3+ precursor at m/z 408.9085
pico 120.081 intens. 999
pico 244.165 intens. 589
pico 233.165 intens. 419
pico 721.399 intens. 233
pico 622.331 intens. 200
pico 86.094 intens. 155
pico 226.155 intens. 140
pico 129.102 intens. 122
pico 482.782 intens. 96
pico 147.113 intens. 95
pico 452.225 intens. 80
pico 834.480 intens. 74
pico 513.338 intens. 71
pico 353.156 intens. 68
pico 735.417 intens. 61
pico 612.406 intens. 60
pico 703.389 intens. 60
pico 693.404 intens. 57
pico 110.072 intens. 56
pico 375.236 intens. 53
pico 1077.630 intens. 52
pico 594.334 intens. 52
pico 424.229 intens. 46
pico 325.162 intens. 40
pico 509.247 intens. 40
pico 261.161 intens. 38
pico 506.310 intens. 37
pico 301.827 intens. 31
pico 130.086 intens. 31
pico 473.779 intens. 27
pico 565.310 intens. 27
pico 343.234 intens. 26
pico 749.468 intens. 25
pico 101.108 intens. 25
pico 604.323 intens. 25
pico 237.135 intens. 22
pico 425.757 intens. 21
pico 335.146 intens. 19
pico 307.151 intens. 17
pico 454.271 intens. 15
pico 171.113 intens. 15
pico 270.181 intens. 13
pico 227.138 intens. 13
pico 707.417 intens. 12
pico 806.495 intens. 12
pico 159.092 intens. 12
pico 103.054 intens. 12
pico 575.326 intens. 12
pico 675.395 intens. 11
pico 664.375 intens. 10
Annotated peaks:
| m/z | ion |
|---|---|
| 147.113 | y1 +K |
| 244.165 | y2 +P |
| 343.234 | y3 +V |
| 513.338 | y5 +GL |
| 612.406 | y6 +V |
| 749.468 | y7 +H |
| 375.236 | y7²⁺ |
| 425.757 | y8²⁺ +T |
| 454.271 | y9²⁺ +G |
| 482.782 | y10²⁺ +G |
| 1077.630 | y11 +L |
| 261.161 | b2 +FL |
| 129.102 | y1-H2O |
| 130.086 | y1-NH3 |
| 226.155 | y2-H2O |
| 227.138 | y2-NH3 |
| 473.779 | y10-H2O²⁺ |
| 233.165 | a2 |
| 171.113 | int(LG) |
| 237.135 | int(HV) |
| 270.181 | int(VGL) |
| 353.156 | int(GGTH) |
| 86.094 | imm L/I |
| 101.108 | imm K |
| 110.072 | imm H |
| 120.081 | imm F |
Matches:
- FLGGTHVGLVPK | almost certain, 99%
Mods: none
Calculated monoisotopic mass: 1223.7026 Da
Precursor error: +0.8 ppm
Matched intensity: 73%
Bond coverage: 10 of 11
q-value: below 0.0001

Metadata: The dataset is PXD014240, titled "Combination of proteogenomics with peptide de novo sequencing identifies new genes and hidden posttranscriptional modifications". The sample is from Sordaria macrospora. Recorded for this sample: strain: R19027 (wild type); genotype: wild type; genome: PRJNA391581; material: mycelium; time: 7 days; medium: BMM liquid medium; method: trypsin digestion, pH 8. The digesting enzyme was trypsin.